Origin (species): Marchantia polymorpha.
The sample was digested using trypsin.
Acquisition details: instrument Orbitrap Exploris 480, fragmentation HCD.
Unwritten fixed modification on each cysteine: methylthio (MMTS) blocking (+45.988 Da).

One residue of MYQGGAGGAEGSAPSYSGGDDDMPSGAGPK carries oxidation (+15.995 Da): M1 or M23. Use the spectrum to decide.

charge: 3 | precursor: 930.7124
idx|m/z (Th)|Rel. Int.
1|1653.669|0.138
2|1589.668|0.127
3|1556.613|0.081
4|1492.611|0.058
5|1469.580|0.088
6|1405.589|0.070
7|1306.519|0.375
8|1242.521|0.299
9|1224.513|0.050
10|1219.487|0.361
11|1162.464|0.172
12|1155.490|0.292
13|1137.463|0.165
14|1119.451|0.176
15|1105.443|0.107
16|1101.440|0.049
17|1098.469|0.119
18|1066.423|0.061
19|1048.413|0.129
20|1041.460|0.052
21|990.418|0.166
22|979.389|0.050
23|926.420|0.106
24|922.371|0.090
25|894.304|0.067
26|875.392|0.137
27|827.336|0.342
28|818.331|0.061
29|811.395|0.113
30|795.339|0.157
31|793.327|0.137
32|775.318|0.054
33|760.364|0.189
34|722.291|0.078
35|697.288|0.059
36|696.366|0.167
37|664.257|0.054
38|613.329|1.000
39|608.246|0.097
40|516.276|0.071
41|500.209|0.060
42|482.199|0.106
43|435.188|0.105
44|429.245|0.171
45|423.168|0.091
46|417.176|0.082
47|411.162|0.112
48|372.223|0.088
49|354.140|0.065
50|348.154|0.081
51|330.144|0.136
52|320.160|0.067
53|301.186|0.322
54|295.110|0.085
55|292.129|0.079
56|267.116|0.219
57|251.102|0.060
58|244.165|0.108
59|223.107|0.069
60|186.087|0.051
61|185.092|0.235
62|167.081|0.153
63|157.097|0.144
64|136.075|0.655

A modification at M23 accounts for y17++ at 827.336, y13 at 1219.487 and y14 at 1306.519, whereas one at M1 does not. Position of the modification: M23. Written out: MYQGGAGGAEGSAPSYSGGDDDM(ox)PSGAGPK.

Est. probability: 99%
Peaks accounted for: 244.165 is y2; 301.186 is y3; 372.223 is y4; 429.245 is y5; 516.276 is y6; 613.329 is y7; 760.364 is y8; 875.392 is y9; 990.418 is y10; 1105.443 is y11; 1162.464 is y12; 1219.487 is y13; 1306.519 is y14; 1469.580 is y15; 1556.613 is y16; 1653.669 is y17; 827.336 is y17++; 295.110 is b2; 423.168 is b3; 608.246 is b6; 722.291 is b8; 793.327 is b9; 922.371 is b10; 979.389 is b11; 1066.423 is b12; 1137.463 is b13; 696.366 is y8-CH4SO; 811.395 is y9-CH4SO; 926.420 is y10-CH4SO; 1098.469 is y12-CH4SO; 1155.490 is y13-CH4SO; 1242.521 is y14-CH4SO; 1405.589 is y15-CH4SO; 1492.611 is y16-CH4SO; 1589.668 is y17-CH4SO; 795.339 is y17-CH4SO++; 818.331 is y17-H2O++; 775.318 is b9-H2O; 1048.413 is b12-H2O; 1119.451 is b13-H2O; 267.116 is a2; 157.097 is int(PS-CO); 167.081 is int(PS-H2O); 185.092 is int(PS); 186.087 is int(QG); 223.107 is int(SY-CO); 251.102 is int(SY); 292.129 is int(YQ); 330.144 is int(PSY-H2O); 348.154 is int(PSY); 435.188 is int(PSYS); 136.075 is imm(Y)